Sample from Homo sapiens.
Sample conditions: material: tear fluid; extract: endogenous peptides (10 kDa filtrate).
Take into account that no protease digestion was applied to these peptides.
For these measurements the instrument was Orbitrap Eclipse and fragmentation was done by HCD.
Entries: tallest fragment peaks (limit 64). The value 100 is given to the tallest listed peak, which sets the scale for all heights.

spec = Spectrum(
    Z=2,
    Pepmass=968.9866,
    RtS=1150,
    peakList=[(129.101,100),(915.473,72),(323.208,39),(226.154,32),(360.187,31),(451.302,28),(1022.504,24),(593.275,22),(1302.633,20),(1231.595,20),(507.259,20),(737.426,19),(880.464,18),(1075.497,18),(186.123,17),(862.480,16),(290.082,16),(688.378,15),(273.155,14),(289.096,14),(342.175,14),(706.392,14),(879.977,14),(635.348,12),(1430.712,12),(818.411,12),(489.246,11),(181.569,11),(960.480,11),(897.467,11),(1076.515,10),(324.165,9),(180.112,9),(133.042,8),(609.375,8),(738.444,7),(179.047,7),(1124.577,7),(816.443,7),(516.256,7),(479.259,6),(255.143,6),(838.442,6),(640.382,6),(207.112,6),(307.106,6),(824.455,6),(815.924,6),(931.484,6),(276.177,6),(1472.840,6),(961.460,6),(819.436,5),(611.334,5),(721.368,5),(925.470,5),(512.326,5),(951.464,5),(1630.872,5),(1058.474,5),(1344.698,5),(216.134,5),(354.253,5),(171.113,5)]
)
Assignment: SGKSFKAGVC(+57.02)PPKKSAQC(+57.02) (prob. 99%)
Modified residues: carbamidomethylation on C10 and carbamidomethylation on C18; Formula: C82H137N25O25S2; Theoretical neutral mass: 1935.9659 Da; Error: -3.7 ppm; Explained intensity: 68%; From protein: Antileukoproteinase (SLPI, P03973); Protein positions: 26-43; Observed mass: 1935.959 Da
Ions assigned:
915.473	y8
323.208	internal-PPK
226.154	internal-PK
360.187	b4
451.302	internal-PPKK
1022.504	b10
593.275	y5
1302.633	y12
1231.595	y11
507.259	b5
1075.497	y9
186.123	internal-GK
862.480	b9
290.082	y2-NH3
688.378	b7-H2O
273.155	b3
289.096	y2-H2O
342.175	b4-H2O
706.392	b7
879.977	b17 2+
635.348	b6
1430.712	y13
818.411	y7
489.246	b5-H2O
960.480	prec-NH3 2+
897.467	y8-H2O
133.042	imm(C(cam))
609.375	internal-PPKKSA
179.047	y1
479.259	a5
255.143	b3-H2O
640.382	internal-PKKSAQ
307.106	y2
721.368	y6
925.470	y17 2+
1630.872	b16
1058.474	y9-NH3
1344.698	b13
216.134	internal-KS